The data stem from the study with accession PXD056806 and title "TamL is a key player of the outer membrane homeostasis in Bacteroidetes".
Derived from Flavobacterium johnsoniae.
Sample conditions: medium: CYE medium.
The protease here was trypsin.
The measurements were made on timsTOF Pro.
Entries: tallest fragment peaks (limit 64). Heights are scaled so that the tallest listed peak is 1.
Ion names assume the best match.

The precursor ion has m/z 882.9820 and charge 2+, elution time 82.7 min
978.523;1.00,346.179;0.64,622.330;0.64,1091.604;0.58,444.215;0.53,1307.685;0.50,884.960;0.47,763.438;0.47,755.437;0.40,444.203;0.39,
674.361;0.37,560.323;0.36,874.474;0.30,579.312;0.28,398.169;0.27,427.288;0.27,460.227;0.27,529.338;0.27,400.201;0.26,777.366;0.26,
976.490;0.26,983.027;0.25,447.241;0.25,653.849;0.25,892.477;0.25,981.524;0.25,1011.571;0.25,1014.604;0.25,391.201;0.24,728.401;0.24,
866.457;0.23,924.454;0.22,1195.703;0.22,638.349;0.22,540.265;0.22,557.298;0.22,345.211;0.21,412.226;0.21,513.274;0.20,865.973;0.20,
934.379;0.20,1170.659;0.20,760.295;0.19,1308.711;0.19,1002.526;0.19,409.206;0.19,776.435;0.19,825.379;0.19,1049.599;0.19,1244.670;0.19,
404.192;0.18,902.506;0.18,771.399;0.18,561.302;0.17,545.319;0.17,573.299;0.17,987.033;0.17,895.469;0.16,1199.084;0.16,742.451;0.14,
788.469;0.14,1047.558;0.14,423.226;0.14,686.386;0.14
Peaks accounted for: y3 409.21; y5 579.31; y7 763.44; y9 978.52; y10 1091.60; y12²⁺ 653.85; b3 346.18; b5 573.30; b6 674.36; b8 874.47; b9 1002.53; y3-H2O 391.20; y5-H2O 561.30
Peptide call: TLMINTLSQALGLDFK (0.99)
Modifications: none | Molecular formula: C79H133N19O24S | Theoretical neutral mass: 1763.9492 Da | Explained intensity: 28% | Backbone bonds with an ion: 9 of 15 | Observed mass: 1763.949 Da | Order not shown by the fragments: T1-M3, A10-L11, G12-L13, D14-K16